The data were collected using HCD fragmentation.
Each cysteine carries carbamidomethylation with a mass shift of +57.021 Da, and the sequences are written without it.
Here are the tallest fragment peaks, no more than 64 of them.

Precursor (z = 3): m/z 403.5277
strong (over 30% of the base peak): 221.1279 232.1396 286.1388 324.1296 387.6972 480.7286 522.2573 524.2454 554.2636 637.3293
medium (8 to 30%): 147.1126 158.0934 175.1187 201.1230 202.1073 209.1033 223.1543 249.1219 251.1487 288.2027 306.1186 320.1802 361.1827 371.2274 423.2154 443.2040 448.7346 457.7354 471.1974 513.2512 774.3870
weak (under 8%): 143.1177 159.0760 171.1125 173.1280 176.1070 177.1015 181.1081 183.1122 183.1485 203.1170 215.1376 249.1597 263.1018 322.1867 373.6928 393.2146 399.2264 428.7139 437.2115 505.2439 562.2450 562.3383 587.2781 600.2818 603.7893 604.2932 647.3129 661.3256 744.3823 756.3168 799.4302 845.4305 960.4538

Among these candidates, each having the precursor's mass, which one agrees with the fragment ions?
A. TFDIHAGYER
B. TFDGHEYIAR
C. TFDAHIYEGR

Answer C: TFDAHIYEGR. Count of matched b and y ions: 8 for A, 7 for B and 13 for C.

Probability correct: 99%
Interpreted peaks: 175.1187: y1 +R | 232.1396: y2 +G | 361.1827: y3 +E | 524.2454: y4 +Y | 637.3293: y5 +I | 774.3870: y6 +H | 387.6972: y6 2+ | 845.4305: y7 +A | 423.2154: y7 2+ | 960.4538: y8 +D | 480.7286: y8 2+ | 554.2636: y9 2+ +F | 249.1219: b2 +TF | 158.0934: y1-NH3 | 221.1279: a2 | 181.1081: int. AH-CO | 209.1033: int. AH | 223.1543: int. HI-CO | 251.1487: int. HI | 263.1018: int. FD | 322.1867: int. AHI | 324.1296: int. DAH | 437.2115: int. DAHI | 471.1974: int. FDAH